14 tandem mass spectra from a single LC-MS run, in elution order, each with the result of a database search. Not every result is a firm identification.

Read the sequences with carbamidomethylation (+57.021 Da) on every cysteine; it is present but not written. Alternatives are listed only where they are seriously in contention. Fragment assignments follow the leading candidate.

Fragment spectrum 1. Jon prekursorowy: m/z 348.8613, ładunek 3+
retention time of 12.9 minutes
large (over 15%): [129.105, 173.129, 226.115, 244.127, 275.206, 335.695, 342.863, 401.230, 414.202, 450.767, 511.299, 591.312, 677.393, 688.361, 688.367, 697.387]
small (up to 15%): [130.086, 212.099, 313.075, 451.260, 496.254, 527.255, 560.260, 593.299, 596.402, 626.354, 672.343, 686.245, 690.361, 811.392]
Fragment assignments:
- 275.206: y2 +KK
- 591.312: y5 +NSD
- 688.361: y6 +P
- 401.230: y7 2+ +L
- 450.767: y8 2+ +V
- 244.127: b3 +GSV
- 130.086: y1-NH3
- 226.115: b3-H2O
- 342.863: prec-H2O 3+
Call: GSVLPNSDKK, probability 0.99
Precursor error: +0.9 ppm | Explained intensity: 41% | Bonds covered: 5 of 9

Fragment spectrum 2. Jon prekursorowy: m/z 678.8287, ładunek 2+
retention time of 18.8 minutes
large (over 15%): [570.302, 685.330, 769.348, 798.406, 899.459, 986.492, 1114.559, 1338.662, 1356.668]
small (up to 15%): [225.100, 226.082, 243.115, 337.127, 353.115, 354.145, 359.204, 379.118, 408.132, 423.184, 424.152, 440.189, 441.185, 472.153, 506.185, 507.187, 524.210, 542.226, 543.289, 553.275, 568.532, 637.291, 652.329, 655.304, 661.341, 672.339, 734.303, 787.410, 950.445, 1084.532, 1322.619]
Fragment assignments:
- 359.204: y3 +SPR
- 570.302: y5 +PN
- 685.330: y6 +D
- 798.406: y7 +L
- 899.459: y8 +T
- 986.492: y9 +S
- 1114.559: y10 +Q
- 672.339: b6
- 553.275: y5-NH3
- 225.100: b2-H2O
- 226.082: b2-NH3
- 354.145: b3-NH3
- 440.189: b4-H2O
- 542.226: b5-NH3
- 655.304: b6-NH3
- 769.348: b7-H2O
Call: QNQSTLDPNSPR, probability 0.99
Precursor error: -0.1 ppm | Explained intensity: 60% | Bonds covered: 7 of 11

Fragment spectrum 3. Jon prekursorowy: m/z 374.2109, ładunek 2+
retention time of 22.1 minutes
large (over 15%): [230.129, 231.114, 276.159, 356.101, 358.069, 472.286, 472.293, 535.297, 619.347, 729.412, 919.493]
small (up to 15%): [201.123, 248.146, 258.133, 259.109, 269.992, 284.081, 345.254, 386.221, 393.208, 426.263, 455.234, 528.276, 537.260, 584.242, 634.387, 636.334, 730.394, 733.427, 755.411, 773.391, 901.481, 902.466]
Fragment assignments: no ion series assigned
Call: not identified

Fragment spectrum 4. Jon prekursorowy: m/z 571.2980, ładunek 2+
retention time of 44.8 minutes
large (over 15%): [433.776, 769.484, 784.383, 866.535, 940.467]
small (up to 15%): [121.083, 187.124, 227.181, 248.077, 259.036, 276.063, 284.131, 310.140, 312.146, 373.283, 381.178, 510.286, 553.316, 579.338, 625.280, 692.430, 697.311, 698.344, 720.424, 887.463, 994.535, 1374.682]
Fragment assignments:
- 373.283: y3 +IIK
- 769.484: y7
- 866.535: y8 +P
- 433.776: y8 2+
- 276.063: b2 +DC
- 381.178: internal PPAD
Call: DCPPADLIIK, probability 0.90
Precursor error: -3.0 ppm | Explained intensity: 48% | Bonds covered: 3 of 9

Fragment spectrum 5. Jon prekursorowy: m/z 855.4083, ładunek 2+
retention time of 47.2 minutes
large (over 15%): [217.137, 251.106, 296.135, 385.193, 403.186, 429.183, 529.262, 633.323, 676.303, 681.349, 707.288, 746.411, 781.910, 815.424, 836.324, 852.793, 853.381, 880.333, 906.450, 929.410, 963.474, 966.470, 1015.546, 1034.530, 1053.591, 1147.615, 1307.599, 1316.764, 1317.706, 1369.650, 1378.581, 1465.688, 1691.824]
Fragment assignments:
- 633.323: y6
- 746.411: y7 +L
- 906.450: y8 +C
- 1307.599: y11 +CLQ
- 1465.688: y13 +SA
- 676.303: b6
- 529.262: y5-NH3
- 385.193: b4-H2O
- 217.137: a2
Call: FPSACLQCLSGSNIR, probability 0.90
Precursor error: -0.3 ppm | Explained intensity: 34% | Bonds covered: 6 of 14

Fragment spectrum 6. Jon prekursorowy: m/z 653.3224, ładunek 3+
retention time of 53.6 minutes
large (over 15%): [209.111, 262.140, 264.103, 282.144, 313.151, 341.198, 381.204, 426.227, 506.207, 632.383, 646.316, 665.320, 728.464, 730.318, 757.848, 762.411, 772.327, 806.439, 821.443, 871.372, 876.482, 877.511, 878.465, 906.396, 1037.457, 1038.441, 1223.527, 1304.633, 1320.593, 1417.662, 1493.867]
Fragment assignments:
- 646.316: y5
- 906.396: y7 +ME
- 1037.457: y8 +M
- 1223.527: y10 +SV
- 1320.593: y11 +P
- 1417.662: y12 +P
- 757.848: y13 2+ +P
- 313.151: b4-H2O
- 426.227: b5-H2O
- 282.144: internal PPS
Call: GATTLPPPSVMMEEVNER, probability 0.90
Precursor error: +8.6 ppm | Explained intensity: 44% | Bonds covered: 7 of 17

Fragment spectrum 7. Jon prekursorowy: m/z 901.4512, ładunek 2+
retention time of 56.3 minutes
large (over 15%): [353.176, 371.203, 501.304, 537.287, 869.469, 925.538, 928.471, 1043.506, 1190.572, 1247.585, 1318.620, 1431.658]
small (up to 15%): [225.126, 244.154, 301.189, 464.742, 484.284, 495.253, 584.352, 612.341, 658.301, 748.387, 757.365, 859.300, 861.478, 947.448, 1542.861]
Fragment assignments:
- 301.189: y3 +GPK
- 501.304: y5 +SL
- 928.471: y9
- 464.742: y9 2+
- 1043.506: y10 +D
- 1190.572: y11 +F
- 1247.585: y12 +G
- 1318.620: y13 +A
- 484.284: b4
- 612.341: b6 +AG
- 225.126: b2-H2O
- 353.176: b3-H2O
Call: ELQLAGFDPSQDSLGPK, probability 0.90
Precursor error: -0.9 ppm | Explained intensity: 65% | Bonds covered: 7 of 16

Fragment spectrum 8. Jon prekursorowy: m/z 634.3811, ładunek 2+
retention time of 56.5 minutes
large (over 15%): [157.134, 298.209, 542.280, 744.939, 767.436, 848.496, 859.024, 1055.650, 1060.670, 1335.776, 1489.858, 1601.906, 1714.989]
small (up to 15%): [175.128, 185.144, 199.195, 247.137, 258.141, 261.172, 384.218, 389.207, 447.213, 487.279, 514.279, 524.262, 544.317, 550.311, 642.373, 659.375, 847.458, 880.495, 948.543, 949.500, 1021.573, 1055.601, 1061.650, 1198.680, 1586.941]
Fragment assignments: no ion series assigned
Call: none found

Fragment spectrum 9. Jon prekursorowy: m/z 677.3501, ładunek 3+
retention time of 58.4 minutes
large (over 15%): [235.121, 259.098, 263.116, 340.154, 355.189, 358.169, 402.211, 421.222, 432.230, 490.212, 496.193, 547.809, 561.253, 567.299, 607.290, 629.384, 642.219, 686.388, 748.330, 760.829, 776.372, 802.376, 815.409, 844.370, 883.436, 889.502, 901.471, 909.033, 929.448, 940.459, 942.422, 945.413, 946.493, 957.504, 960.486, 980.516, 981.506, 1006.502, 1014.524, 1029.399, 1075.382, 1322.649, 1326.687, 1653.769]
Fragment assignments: no ion series assigned
Call: not identified

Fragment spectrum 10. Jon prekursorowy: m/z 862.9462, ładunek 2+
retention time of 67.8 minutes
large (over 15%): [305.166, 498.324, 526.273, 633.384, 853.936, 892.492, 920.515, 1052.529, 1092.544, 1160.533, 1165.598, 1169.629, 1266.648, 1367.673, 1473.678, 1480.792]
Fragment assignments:
- 633.384: y5
- 892.492: y7 +CV
- 1052.529: y8 +C
- 1165.598: y9 +L
- 1266.648: y10 +T
- 1367.673: y11 +T
- 1480.792: y12 +I
- 1092.544: b9
- 305.166: y2-NH3
- 853.936: prec-H2O 2+
Call: FPITTLCCVPTLFR, probability 0.90
Precursor error: -0.7 ppm | Explained intensity: 82% | Bonds covered: 7 of 13

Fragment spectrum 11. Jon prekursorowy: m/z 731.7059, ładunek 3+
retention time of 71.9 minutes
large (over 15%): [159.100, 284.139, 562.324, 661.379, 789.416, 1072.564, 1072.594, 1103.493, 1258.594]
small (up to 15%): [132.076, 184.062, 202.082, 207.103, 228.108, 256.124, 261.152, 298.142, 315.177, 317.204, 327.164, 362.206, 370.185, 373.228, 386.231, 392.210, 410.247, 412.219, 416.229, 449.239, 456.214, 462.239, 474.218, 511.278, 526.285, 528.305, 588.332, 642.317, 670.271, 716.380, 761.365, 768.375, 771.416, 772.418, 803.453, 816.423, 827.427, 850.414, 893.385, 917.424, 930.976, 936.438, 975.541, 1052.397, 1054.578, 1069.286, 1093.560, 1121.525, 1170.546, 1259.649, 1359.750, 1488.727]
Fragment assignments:
- 261.152: y3 +GGK
- 362.206: y4 +T
- 449.239: y5 +S
- 562.324: y6 +L
- 661.379: y7 +V
- 975.541: y9 +WQ
- 1072.564: y10 +P
- 1488.727: y13 +ETW
- 202.082: b2 +NS
- 462.239: b4 +LF
- 1121.525: b10
- 772.418: y8-NH3
- 1054.578: y10-H2O
- 930.976: y17-H2O 2+
- 298.142: b3-NH3
- 917.424: b9-H2O
- 284.139: internal WP
Call: NSLFGSVETWPWQVLSTGGK, probability 0.99
Precursor error: +2.6 ppm | Explained intensity: 46% | Bonds covered: 10 of 19

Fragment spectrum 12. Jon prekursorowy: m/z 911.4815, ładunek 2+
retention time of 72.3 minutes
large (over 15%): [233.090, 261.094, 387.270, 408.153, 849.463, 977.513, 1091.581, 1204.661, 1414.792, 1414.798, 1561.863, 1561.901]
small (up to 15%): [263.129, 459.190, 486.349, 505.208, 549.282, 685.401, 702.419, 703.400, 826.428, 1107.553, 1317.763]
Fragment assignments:
- 387.270: y3 +LVR
- 486.349: y4 +V
- 702.419: y6 +TD
- 1091.581: y9 +NQF
- 1204.661: y10 +I
- 1317.763: y11 +I
- 1414.798: y12 +P
- 1561.863: y13 +F
- 261.094: b2 +EM
- 408.153: b3 +F
- 505.208: b4 +P
- 685.401: y6-NH3
Call: EMFPIINQFTDVLVR, probability 0.99
Precursor error: -0.6 ppm | Explained intensity: 61% | Bonds covered: 8 of 14

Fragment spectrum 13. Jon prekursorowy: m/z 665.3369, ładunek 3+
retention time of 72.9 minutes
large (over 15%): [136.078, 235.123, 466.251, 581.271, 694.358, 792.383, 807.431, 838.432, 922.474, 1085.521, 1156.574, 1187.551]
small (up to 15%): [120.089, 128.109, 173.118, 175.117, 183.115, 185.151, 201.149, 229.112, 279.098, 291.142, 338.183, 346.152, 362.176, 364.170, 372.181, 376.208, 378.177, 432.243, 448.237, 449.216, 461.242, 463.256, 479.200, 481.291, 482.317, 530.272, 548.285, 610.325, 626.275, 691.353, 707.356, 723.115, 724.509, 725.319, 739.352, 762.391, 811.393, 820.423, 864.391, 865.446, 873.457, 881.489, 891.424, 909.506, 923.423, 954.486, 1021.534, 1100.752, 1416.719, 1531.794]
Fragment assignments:
- 175.117: y1 +R
- 338.183: y2 +Y
- 581.271: y4 +DQ
- 291.142: y4 2+
- 694.358: y5 +L
- 807.431: y6 +I
- 922.474: y7 +D
- 1085.521: y8 +Y
- 1156.574: y9 +A
- 1416.719: y11 +FL
- 463.256: b4
- 838.432: b7 +DFL
- 1187.551: b10 +AYD
- 449.216: y3-NH3
- 183.115: b2-H2O
- 820.423: b7-H2O
- 279.098: internal YD
- 136.078: imm(Y)
Call: VTYVDFLAYDILDQYR, probability 0.99
Precursor error: +2.8 ppm | Explained intensity: 55% | Bonds covered: 10 of 15

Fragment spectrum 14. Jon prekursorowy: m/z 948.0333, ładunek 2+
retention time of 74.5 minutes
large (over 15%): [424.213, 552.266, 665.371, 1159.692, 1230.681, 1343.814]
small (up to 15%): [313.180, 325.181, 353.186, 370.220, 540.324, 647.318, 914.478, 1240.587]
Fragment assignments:
- 1159.692: y10
- 1343.814: y12 +IA
- 353.186: b4
- 665.371: b7 +AQI
Call: (-17.03)-QAGLAQIAPDLTLVQFVK, probability 0.90
Precursor error: -2.3 ppm | Explained intensity: 43% | Bonds covered: 4 of 17

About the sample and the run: The sample was sourced from Mus musculus. The study asks how dysbiosis (altered gut flora, for example after antibiotic treatment) changes protein levels in mouse liver and kidney, focusing on drug-metabolizing enzymes and transporters relevant to pharmacokinetics. Proteins were subjected to digestion with trypsin. Measurements were performed with TripleTOF 5600 as the instrument.